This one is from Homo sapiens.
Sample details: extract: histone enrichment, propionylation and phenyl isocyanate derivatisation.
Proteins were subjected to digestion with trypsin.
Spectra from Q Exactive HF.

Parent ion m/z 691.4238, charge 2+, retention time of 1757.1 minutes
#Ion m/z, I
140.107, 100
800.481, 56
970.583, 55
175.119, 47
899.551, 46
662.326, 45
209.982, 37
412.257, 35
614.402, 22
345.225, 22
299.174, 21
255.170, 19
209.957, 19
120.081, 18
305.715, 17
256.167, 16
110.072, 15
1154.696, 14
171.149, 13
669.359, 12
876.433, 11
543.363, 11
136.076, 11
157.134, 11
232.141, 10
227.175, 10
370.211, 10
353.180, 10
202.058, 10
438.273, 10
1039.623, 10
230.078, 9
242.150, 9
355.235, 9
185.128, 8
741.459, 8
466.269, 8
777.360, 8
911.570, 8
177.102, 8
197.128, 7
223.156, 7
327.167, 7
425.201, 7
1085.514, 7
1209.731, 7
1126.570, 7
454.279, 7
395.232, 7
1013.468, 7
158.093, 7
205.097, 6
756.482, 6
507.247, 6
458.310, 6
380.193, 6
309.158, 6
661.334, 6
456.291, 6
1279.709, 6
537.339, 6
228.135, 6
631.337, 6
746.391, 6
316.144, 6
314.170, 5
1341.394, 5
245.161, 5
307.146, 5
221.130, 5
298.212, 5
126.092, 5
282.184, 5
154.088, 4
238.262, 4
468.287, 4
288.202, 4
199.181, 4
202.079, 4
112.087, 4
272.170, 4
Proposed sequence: no reliable match
Measured neutral mass: 1380.833 Da